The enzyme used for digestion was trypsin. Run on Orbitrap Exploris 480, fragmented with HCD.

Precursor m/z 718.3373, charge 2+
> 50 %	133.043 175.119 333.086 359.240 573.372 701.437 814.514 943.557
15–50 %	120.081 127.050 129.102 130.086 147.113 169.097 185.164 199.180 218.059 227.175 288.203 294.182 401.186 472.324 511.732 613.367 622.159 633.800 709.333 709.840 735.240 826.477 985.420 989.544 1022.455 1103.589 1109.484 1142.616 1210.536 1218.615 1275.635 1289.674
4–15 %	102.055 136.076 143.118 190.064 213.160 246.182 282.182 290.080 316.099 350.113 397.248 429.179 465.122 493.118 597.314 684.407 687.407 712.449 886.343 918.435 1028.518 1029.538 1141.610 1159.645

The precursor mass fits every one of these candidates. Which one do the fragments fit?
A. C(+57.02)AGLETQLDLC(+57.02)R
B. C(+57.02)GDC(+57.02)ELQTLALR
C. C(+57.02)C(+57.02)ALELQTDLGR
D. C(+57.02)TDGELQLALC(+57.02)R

B

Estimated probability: 99%
Identified fragments:
mz,ion
102.055,imm(E)
133.043,a1
175.119,y1
190.064,a2
218.059,b2
288.203,y2
290.080,internal-C(+57.02)E
333.086,b3
359.240,y3
465.122,a4
472.324,y4
493.118,b4
573.372,y5
622.159,b5
684.407,y6-NH3
701.437,y6
709.333,p-H2O²⁺
709.840,p-H2O²⁺ M+1
735.240,b6
814.514,y7
943.557,y8
1103.589,y9
1218.615,y10
1275.635,y11